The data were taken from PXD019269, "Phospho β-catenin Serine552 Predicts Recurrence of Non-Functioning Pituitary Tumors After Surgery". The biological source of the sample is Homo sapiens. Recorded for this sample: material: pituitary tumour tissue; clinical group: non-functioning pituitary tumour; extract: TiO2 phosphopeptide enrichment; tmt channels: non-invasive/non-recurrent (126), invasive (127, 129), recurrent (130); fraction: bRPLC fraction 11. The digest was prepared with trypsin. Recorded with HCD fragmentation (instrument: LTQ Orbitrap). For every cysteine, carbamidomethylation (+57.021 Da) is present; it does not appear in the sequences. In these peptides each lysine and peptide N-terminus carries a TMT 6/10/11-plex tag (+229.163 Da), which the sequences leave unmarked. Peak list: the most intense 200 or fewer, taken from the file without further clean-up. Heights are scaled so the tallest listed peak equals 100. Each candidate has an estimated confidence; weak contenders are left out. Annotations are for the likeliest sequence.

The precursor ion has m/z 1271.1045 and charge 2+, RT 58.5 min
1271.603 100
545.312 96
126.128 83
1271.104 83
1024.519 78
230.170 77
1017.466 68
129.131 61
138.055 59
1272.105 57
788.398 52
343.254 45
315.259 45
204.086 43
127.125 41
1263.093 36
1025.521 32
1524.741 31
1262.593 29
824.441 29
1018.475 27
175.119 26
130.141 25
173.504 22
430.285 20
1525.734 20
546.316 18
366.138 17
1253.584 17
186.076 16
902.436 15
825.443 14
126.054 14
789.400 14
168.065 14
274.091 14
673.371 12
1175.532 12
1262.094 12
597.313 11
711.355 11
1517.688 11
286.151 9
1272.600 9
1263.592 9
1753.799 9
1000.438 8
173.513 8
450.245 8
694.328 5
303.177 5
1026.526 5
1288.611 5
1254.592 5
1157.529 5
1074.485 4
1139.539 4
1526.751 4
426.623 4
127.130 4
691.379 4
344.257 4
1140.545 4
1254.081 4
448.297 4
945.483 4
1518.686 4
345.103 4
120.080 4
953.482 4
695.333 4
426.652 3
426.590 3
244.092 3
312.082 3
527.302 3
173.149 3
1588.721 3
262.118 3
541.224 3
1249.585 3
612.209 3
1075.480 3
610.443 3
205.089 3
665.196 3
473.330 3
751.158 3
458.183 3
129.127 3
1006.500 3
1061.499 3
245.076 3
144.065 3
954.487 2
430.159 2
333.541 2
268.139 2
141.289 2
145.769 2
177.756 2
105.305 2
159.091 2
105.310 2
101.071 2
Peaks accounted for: y1 (175.12), y2 (303.18), y3 (450.25), y4 (597.31), y5 (711.36), y6 (824.44), y7 (953.48), y8 (1024.52), y9 (1139.54), y10 (1253.58), y13 (1524.74), y15 (1753.80), b1 (343.25), b2 (430.29), b3 (545.31), b4 (673.37), b5 (788.40), b6 (902.44), b7 (1017.47), b8 (1074.49), b9 (1175.53), b10 (1288.61), b12 (1517.69), b13 (1588.72), y2-NH3 (286.15), y5-NH3 (694.33), y8-H2O (1006.50), b3-H2O (527.30), b7-NH3 (1000.44), b9-H2O (1157.53), a1 (315.26), prec-H2O++ (1262.09), prec-NH3++ (1262.59), prec++ (1271.10), internal-DQ (244.09), internal-NF (262.12), internal-DND (345.10), internal-NDAE (430.16), immonium Q (101.07), immonium F (120.08), whole tag (230.17), tag reporter (126.13), tag reporter (127.13), tag reporter (127.13), tag reporter (129.13), tag reporter (129.13), tag reporter (130.14), b1 iso1 (344.26), b3 iso1 (546.32), y5-NH3 iso1 (695.33), b5 iso1 (789.40), y6 iso1 (825.44), y7 iso1 (954.49), b7 iso1 (1018.48), y8 iso1 (1025.52), y8 iso2 (1026.53), b8 iso1 (1075.48), y9 iso1 (1140.55), y10 iso1 (1254.59), prec-NH3++ iso1 (1263.09), prec-NH3++ iso2 (1263.59), prec++ iso1 (1271.60), prec++ iso2 (1272.11), prec++ iso3 (1272.60), b12 iso1 (1518.69), y13 iso1 (1525.73), y13 iso2 (1526.75)
Hits: {"ISDQDNDGTLNDAELNFFQR": "firm, 99%"}
Mods: only the fixed ones; Theoretical neutral mass: 2540.1982 Da; Mass error: -1.5 ppm; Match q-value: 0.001; Protein match: Mitochondrial Rho GTPase 1 (RHOT1, Q8IXI2); Protein positions: 195-214; Residues whose order the peaks leave open: none